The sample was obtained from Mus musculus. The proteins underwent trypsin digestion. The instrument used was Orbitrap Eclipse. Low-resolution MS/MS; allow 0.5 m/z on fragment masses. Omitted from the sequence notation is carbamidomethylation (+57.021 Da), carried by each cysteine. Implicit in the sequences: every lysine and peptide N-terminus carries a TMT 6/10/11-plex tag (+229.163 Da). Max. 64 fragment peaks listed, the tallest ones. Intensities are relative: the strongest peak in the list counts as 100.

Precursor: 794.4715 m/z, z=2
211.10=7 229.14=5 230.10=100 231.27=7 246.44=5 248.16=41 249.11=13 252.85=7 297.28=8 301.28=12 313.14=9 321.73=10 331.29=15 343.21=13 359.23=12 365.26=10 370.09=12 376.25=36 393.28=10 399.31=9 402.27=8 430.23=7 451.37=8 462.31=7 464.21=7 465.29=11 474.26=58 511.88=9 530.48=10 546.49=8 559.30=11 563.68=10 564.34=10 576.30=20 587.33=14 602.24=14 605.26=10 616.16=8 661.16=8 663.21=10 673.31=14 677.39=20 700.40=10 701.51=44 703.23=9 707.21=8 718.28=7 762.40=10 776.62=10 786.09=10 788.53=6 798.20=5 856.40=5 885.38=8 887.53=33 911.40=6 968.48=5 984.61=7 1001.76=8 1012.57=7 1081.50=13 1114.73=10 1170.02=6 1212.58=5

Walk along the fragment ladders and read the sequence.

The precursor at m/z 794.4715, charge 2+, has a neutral mass of 1586.928 Da.

y ladder from the C-terminus, baseline water + proton = 19.018:
y1 376.25: +357.23 = K(+229.16)
y3 576.30: +200.05 = a gap consistent with A + E, or L/I + S, or T + V
y4 677.39: +101.09 = T
y6 887.53: +210.14 = a gap consistent with L/I + P
y7 1001.76: +114.23 = N
y8 1114.73: +112.97 = L/I
Step from the final y ion to the whole peptide (MH+): 473.21 = a gap consistent with D + E, or F + P, or L/I + M, or M(+15.99) + P, after taking off the terminal +229.16

From a start of one proton (1.007), the b ions read from the N-terminal end:
b1 359.23: +358.22 = E with the terminal +229.16
b2 474.26: +115.03 = D
b3 587.33: +113.07 = L/I
b4 701.51: +114.18 = N
b6 911.40: +209.89 = a gap consistent with L/I + P
b7 1012.57: +101.17 = T
b9 1212.58: +200.01 = a gap consistent with A + E, or L/I + S, or T + V
MH+ less water exceeds the last b ion by 357.35, corresponding to K(+229.16)

Putting the steps together: EDLN[209.89 Da]T[200.01 Da]K. This is not a full sequence. Each L may be isoleucine.

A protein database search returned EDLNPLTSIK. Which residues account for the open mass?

209.89: PL, 210.137 by calculation
200.01: SI, 200.116 by calculation
The whole peptide comes to 1586.929 Da, against 1586.928 measured.

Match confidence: near certain
Fragment matches: 376.25: y(1) | 576.30: y(3) | 677.39: y(4) | 887.53: y(6) | 1001.76: y(7) | 1114.73: y(8) | 359.23: b(1) | 474.26: b(2) | 587.33: b(3) | 701.51: b(4) | 911.40: b(6) | 1012.57: b(7) | 1212.58: b(9) | 1081.50: b(8)-H2O | 331.29: a(1) | 559.30: a(3) | 673.31: a(4)